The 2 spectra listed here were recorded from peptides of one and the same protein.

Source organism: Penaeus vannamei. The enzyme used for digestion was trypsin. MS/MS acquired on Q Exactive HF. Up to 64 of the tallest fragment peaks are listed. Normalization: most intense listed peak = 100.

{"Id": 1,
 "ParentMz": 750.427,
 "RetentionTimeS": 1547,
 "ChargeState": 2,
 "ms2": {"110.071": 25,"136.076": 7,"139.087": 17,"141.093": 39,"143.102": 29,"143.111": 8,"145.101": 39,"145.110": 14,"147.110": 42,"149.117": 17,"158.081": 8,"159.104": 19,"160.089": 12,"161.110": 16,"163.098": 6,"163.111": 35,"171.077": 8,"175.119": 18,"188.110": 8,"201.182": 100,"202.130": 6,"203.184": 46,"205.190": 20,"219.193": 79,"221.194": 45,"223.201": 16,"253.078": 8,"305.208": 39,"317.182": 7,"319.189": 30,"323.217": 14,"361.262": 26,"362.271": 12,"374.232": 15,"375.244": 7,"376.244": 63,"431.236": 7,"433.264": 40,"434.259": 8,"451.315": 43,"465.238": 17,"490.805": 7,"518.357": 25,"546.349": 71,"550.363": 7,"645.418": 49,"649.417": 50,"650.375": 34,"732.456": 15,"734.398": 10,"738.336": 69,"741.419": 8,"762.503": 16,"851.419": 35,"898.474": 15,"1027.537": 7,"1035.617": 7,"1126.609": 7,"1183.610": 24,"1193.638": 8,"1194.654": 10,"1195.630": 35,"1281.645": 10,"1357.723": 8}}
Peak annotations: y1+ = 451.32 | b1+ = 465.24 | y3+ = 649.42 | b4+ = 738.34 | precursor-H2O++ = 741.42 | y4+ = 762.50 | b5+ = 851.42
Peptide: [iTRAQ8plex]-C[Carbamidomethyl]TGDIPTK[iTRAQ8plex]
Confidence in the match: high

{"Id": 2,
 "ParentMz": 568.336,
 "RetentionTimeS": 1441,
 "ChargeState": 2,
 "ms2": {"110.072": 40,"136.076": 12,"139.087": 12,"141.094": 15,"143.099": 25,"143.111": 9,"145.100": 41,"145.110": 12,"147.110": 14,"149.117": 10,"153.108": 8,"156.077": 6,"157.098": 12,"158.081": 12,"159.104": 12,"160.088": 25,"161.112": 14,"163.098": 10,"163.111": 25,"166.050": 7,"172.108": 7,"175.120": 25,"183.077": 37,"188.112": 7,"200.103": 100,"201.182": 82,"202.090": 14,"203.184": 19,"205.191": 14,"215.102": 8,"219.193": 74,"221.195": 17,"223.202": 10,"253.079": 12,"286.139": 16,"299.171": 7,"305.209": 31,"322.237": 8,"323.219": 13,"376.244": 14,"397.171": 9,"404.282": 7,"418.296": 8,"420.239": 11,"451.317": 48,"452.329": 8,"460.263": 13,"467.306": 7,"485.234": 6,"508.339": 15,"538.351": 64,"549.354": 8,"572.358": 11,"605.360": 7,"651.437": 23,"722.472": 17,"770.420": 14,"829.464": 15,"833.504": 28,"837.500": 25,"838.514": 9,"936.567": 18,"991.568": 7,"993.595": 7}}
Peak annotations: a2+ = 172.11 | b2-NH3+ = 183.08 | b2+ = 200.10 | int. VDA = 286.14 | b3+ = 299.17 | b4-NH3+ = 397.17 | y1+ = 451.32 | b5+ = 485.23 | y2+ = 538.35 | y3+ = 651.44 | y4+ = 722.47 | y5+ = 837.50 | y6+ = 936.57
Peptide: AQVDALSK[iTRAQ8plex]
Confidence in the match: very high

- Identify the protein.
  Citrate synthase (C7M84_012693, A0A423SYM7).

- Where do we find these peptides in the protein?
  CTGDIPTK (128-135), AQVDALSK (136-143).

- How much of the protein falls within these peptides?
  Sequence coverage: 16/473 residues, 3%.